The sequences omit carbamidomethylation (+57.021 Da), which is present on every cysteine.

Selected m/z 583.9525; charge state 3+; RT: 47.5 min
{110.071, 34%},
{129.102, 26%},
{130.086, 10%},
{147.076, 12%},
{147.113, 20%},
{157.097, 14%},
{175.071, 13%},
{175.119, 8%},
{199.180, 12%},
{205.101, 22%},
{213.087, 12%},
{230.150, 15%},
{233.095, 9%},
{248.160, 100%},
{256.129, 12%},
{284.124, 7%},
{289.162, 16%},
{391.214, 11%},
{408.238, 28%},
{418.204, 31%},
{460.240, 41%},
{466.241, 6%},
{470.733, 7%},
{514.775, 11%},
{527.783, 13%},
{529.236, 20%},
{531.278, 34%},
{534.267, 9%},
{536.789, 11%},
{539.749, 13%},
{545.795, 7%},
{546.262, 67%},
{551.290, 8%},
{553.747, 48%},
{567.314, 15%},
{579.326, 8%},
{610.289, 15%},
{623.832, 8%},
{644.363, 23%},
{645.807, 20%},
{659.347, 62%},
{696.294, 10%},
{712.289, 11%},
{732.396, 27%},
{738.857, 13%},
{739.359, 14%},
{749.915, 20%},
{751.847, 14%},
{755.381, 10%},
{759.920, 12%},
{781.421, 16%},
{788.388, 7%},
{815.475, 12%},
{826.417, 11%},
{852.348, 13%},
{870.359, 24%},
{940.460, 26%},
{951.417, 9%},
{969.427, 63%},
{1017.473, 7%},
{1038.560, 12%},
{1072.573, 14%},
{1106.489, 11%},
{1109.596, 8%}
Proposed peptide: SSVDDHASAVHIAPDTK (prob. 99%)
Modified residues: none
Molecular formula: C73H116N22O28
Monoisotopic mass: 1748.8329 Da
Precursor error: +1.6 ppm
From protein: Oxysterol-binding protein homolog 3 (OSH3, P38713)
Location: 45-61
Organism: Saccharomyces cerevisiae
Ion assignments:
{110.071, 34%} <Imm-H>,
{129.102, 26%} <y1-H2O>,
{130.086, 10%} <y1-NH3>,
{147.076, 12%} <a2>,
{147.113, 20%} <y1>,
{157.097, 14%} <none>,
{175.071, 13%} <b2>,
{175.119, 8%} <none>,
{199.180, 12%} <none>,
{205.101, 22%} <none>,
{213.087, 12%} <internal-PD>,
{230.150, 15%} <y2-H2O>,
{233.095, 9%} <none>,
{248.160, 100%} <y2>,
{256.129, 12%} <b3-H2O>,
{284.124, 7%} <internal-APD>,
{289.162, 16%} <none>,
{391.214, 11%} <y7 2+>,
{408.238, 28%} <none>,
{418.204, 31%} <none>,
{460.240, 41%} <y4>,
{466.241, 6%} <none>,
{470.733, 7%} <none>,
{514.775, 11%} <none>,
{527.783, 13%} <none>,
{529.236, 20%} <none>,
{531.278, 34%} <y5>,
{534.267, 9%} <none>,
{536.789, 11%} <none>,
{539.749, 13%} <none>,
{545.795, 7%} <none>,
{546.262, 67%} <none>,
{551.290, 8%} <none>,
{553.747, 48%} <b11 2+>,
{567.314, 15%} <none>,
{579.326, 8%} <none>,
{610.289, 15%} <b12 2+>,
{623.832, 8%} <y12 2+>,
{644.363, 23%} <y6>,
{645.807, 20%} <b13 2+>,
{659.347, 62%} <none>,
{696.294, 10%} <none>,
{712.289, 11%} <b7>,
{732.396, 27%} <none>,
{738.857, 13%} <y14 2+>,
{739.359, 14%} <y14 2+ isotope>,
{749.915, 20%} <none>,
{751.847, 14%} <b15 2+>,
{755.381, 10%} <none>,
{759.920, 12%} <none>,
{781.421, 16%} <y7>,
{788.388, 7%} <y15 2+>,
{815.475, 12%} <none>,
{826.417, 11%} <none>,
{852.348, 13%} <b9-H2O>,
{870.359, 24%} <b9>,
{940.460, 26%} <none>,
{951.417, 9%} <b10-H2O>,
{969.427, 63%} <b10>,
{1017.473, 7%} <none>,
{1038.560, 12%} <y10>,
{1072.573, 14%} <none>,
{1106.489, 11%} <b11>,
{1109.596, 8%} <y11>

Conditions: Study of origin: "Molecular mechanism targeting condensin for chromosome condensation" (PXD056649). The sample derives from Saccharomyces cerevisiae. Sample details: material: recombinant full-length Sgo1 with condensin holo-complex; treatment: BS3 crosslinking; extract: gel band, GluC then trypsin digest. The protein sample was treated with trypsin for digestion. The instrument in this experiment was Orbitrap Fusion Lumos.